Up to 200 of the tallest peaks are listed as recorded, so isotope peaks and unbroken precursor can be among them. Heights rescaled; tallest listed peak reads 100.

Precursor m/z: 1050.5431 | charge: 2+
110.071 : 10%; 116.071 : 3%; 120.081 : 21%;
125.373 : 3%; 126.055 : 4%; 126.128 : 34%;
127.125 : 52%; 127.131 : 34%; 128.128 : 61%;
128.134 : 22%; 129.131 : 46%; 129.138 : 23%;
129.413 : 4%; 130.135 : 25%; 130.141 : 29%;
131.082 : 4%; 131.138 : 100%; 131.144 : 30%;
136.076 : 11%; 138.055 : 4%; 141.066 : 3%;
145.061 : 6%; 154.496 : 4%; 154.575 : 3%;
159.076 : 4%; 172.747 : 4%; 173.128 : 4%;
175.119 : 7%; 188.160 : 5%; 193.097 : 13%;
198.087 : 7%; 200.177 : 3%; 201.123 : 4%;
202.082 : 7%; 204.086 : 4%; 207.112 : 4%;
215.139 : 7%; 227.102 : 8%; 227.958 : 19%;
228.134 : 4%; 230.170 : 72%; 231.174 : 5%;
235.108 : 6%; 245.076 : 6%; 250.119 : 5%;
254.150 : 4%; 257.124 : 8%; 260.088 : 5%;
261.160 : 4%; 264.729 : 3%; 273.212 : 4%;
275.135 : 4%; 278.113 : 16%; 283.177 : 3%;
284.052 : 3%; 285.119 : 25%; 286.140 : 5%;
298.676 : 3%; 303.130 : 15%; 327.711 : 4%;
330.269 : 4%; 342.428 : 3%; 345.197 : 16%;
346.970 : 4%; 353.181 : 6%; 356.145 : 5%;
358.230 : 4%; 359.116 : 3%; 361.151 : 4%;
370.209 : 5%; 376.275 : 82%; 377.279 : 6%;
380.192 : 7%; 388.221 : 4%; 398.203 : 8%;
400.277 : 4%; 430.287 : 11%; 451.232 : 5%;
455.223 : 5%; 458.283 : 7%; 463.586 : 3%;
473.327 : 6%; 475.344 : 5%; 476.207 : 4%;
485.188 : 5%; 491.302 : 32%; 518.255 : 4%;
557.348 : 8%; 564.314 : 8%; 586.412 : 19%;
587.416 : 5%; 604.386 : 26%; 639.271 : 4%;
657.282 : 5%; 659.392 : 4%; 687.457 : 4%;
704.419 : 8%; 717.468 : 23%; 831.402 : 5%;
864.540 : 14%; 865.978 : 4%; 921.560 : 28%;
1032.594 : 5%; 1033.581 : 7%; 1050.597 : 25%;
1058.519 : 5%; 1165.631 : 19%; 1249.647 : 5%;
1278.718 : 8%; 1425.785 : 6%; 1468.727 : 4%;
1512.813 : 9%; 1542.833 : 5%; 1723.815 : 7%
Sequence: SGGTLGDSFLDEGFLLDK[+229.1629] [very high]
Mods: a TMT 6/10/11-plex tag on K18
Molecular formula: C91[13C]4H147N20[15N]O32
Precursor error: +4.3 ppm
Share of listed intensity explained: 69%
Bond coverage: 13 of 17
From protein: T-complex protein 1 subunit beta (CCT2, Q9W392)
Protein positions: 205-222
Neutral mass: 2099.072 Da
Peaks accounted for:
131.138,reporter ion
376.275,y_1
230.170,intact tag
128.128,reporter ion
127.125,reporter ion
129.131,reporter ion
127.131,reporter ion
126.128,reporter ion
491.302,y_2
131.144,reporter ion
130.141,reporter ion
921.560,y_6
604.386,y_3
285.119,b_4-H2O
130.135,reporter ion
129.138,reporter ion
717.468,y_4
128.134,reporter ion
120.081,imm F
1165.631,y_8
303.130,b_4
864.540,y_5
1512.813,y_11
398.203,b_5-H2O
1278.718,y_9
1033.581,y_7-NH3
215.139,int TL
202.082,b_3
377.279,y_1 isotope
1425.785,y_10
245.076,int DE
235.108,int SF
145.061,b_2
657.282,b_8-H2O
231.174,intact tag isotope
455.223,b_6-H2O
1032.594,y_7-H2O
260.088,int GDS
286.140,int LGD
131.082,int GT-CO
207.112,int SF-CO
275.135,a_4
261.160,int FL
159.076,int GT
141.066,int GT-H2O

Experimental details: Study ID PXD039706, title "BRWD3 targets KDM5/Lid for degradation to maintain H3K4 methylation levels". The analysed material came from Drosophila melanogaster. Sample details: material: embryos; time: 18-24 h after egg laying; extract: anti-HA immunoprecipitation; mixed conditions: BRWD3-HA IP and Oregon-R control IP, 3 replicates each. Digestion protease: trypsin. Instrument used: Orbitrap Fusion. Fragmentation used: HCD.